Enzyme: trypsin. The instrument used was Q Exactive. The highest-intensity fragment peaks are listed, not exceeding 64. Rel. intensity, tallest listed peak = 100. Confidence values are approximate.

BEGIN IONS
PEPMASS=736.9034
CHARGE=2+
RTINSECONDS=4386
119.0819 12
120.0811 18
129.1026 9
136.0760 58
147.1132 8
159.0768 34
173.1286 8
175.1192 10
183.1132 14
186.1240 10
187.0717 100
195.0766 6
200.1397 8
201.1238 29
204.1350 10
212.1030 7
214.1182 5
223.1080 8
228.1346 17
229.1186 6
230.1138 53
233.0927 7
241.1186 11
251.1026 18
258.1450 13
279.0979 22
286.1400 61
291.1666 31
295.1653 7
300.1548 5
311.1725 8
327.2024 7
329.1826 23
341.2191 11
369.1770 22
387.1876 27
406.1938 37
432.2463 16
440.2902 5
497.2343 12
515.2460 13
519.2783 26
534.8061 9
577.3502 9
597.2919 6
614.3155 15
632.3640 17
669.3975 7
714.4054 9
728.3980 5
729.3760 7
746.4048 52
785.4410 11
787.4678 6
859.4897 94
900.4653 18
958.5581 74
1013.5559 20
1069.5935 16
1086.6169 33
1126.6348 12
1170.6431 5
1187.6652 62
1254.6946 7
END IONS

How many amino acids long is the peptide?
14 residues.

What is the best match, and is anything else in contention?
DAVTQVINLLDSGK
Confidence: 0.99
Not ruled out: n/a

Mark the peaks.
ion	m/z
y1-H2O	129.1026
y1	147.1132
a2	159.0768
int. VT-CO	173.1286
int. VT-H2O	183.1132
y2-H2O	186.1240
b2	187.0717
int. QV-CO	200.1397
int. VT	201.1238
y2	204.1350
int. TQ-H2O	212.1030
int. QV	228.1346
int. LD	229.1186
int. TQ	230.1138
a3	258.1450
b3	286.1400
y3	291.1666
int. VTQ-H2O	311.1725
int. VIN	327.2024
int. VTQ	329.1826
int. QVI	341.2191
b4-H2O	369.1770
b4	387.1876
y4	406.1938
int. VINL	440.2902
b5-H2O	497.2343
b5	515.2460
y5	519.2783
y10-H2O++	534.8061
b6-NH3	597.2919
b6	614.3155
y6	632.3640
y7-NH3	729.3760
y7	746.4048
y8	859.4897
y9	958.5581
y10-NH3	1069.5935
y10	1086.6169
y11-NH3	1170.6431
y11	1187.6652
Probably mixed in: YDINSDFTQLLDAHAAFLR, 3+, precursor 737.37. Ions: y1 175.1192, b2 279.0979, y5 577.3502, y6 714.4054, y7 785.4410, y8 900.4653, y9 1013.5559, y10 1126.6348, y11 1254.6946